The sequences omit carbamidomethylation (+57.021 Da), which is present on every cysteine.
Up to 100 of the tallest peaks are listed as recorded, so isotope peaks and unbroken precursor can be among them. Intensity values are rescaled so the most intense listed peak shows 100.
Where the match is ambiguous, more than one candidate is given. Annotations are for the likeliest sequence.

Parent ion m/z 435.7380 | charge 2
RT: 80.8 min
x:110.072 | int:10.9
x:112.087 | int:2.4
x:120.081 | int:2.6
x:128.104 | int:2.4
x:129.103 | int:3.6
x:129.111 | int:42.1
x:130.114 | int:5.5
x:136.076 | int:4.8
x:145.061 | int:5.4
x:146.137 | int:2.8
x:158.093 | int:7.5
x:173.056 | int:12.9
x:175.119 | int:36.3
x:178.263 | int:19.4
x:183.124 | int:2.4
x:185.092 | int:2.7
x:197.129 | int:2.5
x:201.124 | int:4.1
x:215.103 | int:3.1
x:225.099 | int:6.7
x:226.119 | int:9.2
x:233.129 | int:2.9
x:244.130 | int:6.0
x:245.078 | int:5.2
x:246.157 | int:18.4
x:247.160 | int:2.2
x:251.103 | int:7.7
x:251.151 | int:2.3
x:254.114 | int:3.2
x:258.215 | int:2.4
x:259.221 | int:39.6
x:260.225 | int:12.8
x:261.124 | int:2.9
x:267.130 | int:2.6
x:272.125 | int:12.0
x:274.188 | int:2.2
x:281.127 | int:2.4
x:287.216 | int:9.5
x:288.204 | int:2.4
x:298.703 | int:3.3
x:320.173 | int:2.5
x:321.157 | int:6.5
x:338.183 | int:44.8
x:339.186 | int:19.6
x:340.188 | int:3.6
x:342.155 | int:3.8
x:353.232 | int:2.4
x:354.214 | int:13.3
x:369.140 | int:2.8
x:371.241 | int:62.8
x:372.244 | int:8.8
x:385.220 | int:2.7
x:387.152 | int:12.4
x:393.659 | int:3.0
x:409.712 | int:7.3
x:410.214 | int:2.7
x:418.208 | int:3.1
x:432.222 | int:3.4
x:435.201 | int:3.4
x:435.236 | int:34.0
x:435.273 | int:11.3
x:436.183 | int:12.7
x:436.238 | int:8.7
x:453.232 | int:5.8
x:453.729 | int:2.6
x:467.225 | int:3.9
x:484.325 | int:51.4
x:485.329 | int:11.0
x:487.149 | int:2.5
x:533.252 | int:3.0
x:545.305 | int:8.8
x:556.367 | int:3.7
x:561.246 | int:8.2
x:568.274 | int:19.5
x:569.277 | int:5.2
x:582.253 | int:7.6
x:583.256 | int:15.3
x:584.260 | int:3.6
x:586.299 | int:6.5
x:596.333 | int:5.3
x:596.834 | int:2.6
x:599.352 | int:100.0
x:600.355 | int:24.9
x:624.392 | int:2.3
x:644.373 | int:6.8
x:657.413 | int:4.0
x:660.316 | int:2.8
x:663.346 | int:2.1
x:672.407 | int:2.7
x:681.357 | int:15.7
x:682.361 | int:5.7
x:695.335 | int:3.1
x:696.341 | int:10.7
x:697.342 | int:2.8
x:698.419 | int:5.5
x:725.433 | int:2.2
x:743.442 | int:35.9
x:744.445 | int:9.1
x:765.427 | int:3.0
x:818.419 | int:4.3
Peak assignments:
m/z 112.087: imm. R-NH3
m/z 145.061: a2
m/z 158.093: y1-NH3
m/z 173.056: b2
m/z 175.119: y1
m/z 244.130: a3
m/z 254.114: b3-H2O
m/z 272.125: b3
m/z 274.188: y2
m/z 353.232: y3-H2O
m/z 354.214: y3-NH3
m/z 369.140: b4-H2O
m/z 371.241: y3
m/z 372.244: y3 13C
m/z 387.152: b4
m/z 484.325: y4
m/z 485.329: y4 13C
m/z 599.352: y5
m/z 600.355: y5 13C
m/z 698.419: y6
Proposed peptide: DGVDIPVR
Chance of being right: 0.99
Mods: none
Elemental formula: C37H63N11O13
Monoisotopic mass: 869.4607 Da
Precursor mass error: +0.9 ppm
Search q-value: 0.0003
Protein match: 3,4-dihydroxy-2-butanone 4-phosphate synthase (ribBA, A0AAN1BCW7)
Measured neutral mass: 869.461 Da

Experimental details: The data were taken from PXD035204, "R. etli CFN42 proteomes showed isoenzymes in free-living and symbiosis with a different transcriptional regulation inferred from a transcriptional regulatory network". The sample analysed here came from Rhizobium etli CFN 42. The proteins underwent trypsin digestion. MS instrument: LTQ | fragmentation: HCD.